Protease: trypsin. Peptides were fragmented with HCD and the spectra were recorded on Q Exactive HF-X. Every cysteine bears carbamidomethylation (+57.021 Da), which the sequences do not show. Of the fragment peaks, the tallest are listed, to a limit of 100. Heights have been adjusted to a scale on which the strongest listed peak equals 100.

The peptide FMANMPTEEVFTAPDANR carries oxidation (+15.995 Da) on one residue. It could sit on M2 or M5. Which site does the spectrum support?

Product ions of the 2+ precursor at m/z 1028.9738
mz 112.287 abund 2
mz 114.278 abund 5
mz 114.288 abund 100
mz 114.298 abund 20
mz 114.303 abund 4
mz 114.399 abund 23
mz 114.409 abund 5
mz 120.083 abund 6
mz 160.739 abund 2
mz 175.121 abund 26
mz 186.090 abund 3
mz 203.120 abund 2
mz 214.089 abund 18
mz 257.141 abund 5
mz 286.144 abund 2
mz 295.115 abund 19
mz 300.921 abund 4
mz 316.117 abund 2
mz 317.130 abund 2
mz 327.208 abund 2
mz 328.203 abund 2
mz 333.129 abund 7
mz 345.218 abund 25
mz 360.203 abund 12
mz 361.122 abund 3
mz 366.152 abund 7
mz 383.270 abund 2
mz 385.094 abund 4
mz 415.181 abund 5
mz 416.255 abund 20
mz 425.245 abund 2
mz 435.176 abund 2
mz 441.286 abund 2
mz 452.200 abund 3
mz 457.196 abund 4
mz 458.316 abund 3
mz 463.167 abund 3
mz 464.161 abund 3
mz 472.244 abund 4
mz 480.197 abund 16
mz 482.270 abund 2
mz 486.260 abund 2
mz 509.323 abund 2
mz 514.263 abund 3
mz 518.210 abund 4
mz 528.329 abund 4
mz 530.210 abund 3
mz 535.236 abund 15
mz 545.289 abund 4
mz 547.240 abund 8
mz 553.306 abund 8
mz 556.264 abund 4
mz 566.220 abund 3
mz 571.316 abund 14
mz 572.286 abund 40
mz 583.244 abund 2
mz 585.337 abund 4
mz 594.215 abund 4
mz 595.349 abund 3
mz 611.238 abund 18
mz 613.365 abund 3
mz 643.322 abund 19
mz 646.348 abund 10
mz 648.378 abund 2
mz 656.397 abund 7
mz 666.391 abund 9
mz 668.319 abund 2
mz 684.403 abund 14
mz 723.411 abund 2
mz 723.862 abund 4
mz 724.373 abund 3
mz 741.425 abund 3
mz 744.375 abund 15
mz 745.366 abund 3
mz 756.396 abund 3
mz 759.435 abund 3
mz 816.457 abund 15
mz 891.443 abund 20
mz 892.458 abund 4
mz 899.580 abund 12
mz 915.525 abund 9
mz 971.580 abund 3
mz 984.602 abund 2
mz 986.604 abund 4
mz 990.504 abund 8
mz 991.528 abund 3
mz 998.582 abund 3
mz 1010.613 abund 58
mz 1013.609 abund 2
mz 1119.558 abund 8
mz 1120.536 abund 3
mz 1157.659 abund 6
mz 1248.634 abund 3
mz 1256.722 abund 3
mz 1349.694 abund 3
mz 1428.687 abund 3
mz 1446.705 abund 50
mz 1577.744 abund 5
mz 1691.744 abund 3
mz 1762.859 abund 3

The modified site is M2, giving FM[Oxidation]ANMPTEEVFTAPDANR. The assignment to M2 agrees with b2 at 295.115, b3 at 366.152 and b4 at 480.197, while the assignment to M5 does not.

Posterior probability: 99%
Fragment matches: 1446.705: y13, 572.286: y5, 175.121: y1, 891.443: y8, 295.115: b2, 643.322: y6, 611.238: b5, 480.197: b4, 744.375: y7, 360.203: y3, 990.504: y9, 1119.558: y10, 547.240: b5-CH4SO, 366.152: b3, 333.129: internal-M[Oxidation]AN, 120.083: Imm-F, 1577.744: y14, 594.215: b5-NH3, 723.862: y13 2+, 457.196: internal-PTEE, 556.264: internal-PTEEV, 463.167: b4-NH3, 452.200: a4, 1428.687: y13-H2O, 583.244: a5, 317.130: internal-ANM